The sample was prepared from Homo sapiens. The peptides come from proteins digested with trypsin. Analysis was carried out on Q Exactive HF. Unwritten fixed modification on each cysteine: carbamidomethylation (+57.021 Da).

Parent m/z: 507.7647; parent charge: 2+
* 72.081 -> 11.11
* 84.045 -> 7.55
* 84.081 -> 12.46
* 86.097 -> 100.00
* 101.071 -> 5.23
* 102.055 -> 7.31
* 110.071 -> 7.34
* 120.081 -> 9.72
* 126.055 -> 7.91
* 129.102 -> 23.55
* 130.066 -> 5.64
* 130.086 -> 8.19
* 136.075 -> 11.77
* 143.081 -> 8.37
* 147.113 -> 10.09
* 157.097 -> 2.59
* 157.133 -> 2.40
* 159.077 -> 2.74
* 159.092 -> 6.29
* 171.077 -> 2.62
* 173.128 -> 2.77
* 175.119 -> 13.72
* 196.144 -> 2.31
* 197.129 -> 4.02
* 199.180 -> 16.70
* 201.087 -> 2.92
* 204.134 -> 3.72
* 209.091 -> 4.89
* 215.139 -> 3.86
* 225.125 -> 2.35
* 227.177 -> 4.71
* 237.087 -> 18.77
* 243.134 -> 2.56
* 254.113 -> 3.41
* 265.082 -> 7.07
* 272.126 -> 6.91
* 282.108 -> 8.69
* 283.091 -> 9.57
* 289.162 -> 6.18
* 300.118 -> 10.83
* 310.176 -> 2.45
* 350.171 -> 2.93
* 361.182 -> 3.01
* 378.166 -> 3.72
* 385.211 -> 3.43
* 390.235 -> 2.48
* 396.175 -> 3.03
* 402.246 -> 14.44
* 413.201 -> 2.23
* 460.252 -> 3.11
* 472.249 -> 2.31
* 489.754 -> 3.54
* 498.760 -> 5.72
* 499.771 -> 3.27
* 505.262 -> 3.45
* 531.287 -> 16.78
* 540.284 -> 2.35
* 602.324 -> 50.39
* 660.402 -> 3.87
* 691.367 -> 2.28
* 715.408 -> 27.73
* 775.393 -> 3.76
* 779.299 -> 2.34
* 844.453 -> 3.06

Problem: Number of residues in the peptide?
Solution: It contains 8 residues.

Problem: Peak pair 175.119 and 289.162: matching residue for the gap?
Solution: A gap of 114.043 fits asparagine (N), residue mass 114.043.

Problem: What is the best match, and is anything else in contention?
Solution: (ac)-QEIAEINR [probable]

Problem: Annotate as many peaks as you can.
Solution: 86.10 = L/I immonium; 602.32 = y5; 715.41 = y6; 531.29 = y4; 402.25 = y3; 175.12 = y1; 300.12 = b2; 283.09 = b2-NH3; 282.11 = b2-H2O; 143.08 = a1; 84.05 = E-H2O immonium; 102.06 = E immonium; 272.13 = a2; 289.16 = y2; 498.76 = precursor-H2O^2+; 101.07 = Q immonium; 215.14 = internal-EI-CO; 385.21 = a3; 844.45 = y7; 396.18 = b3-NH3; 201.09 = internal-AE; 171.08 = b1; 243.13 = internal-EI; 225.13 = internal-EI-H2O; 413.20 = b3

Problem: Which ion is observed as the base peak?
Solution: Peak at m/z 86.097, assigned L/I immonium: the immonium ion of leucine or isoleucine.

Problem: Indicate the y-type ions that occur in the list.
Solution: y1, y2, y3, y4, y5, y6 and y7.

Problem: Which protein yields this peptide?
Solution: Keratin, type II cytoskeletal 6A (KRT6A, P02538), residues 379 to 386 (not unique: other genes encoding it, 2).